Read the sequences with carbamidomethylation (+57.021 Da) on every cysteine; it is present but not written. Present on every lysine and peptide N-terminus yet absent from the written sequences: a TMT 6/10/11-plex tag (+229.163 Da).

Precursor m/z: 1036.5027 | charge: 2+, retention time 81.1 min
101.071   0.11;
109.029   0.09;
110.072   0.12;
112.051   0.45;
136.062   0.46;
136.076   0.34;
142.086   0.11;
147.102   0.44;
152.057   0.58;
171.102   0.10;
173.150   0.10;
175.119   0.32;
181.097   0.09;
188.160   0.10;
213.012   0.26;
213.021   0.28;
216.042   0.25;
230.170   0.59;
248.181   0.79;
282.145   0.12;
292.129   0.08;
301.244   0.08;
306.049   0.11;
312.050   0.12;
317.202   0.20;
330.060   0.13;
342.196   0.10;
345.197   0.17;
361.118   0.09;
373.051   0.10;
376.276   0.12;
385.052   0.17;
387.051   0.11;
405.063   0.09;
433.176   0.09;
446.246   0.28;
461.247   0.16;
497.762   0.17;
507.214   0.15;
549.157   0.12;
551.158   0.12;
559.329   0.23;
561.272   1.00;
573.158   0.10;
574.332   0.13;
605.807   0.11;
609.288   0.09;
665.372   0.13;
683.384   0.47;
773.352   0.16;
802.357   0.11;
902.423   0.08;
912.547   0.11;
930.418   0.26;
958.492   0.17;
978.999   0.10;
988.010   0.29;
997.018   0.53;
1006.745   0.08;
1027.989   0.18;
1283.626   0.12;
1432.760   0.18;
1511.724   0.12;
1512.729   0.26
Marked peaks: 561.272 = b3, 230.170 = cleaved tag, 136.076 = immonium Y, 175.119 = y1, 446.246 = b2, 216.042 = immonium Y(ph), 317.202 = b1, 1027.989 = prec-17(2+), 461.247 = y4, 773.352 = b5, 574.332 = y5, 1511.724 = y12, 101.071 = immonium Q
Best candidate: SEDPDQQY(+79.97)LILNTAR
ID confidence: secure, 99%
Competing matches: none in contention
Modified residues: phosphorylation on Y8
Theoretical neutral mass: 2070.9826 Da
Bonds covered: 7 of 14
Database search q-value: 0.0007
Protein: Vacuolar protein sorting-associated protein 35 (VPS35, Q96QK1)
Residues: 500-514
Taxon: Homo sapiens
Measured neutral mass: 2070.991 Da

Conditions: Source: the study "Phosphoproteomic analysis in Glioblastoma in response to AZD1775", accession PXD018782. Organism of origin: Homo sapiens. Experimental condition: strain: patient-derived xenograft line GBM22; material: glioblastoma xenograft tumour tissue; health: glioblastoma; method: TMT6plex labelling. Protease for the digest: trypsin. Fragmented by HCD.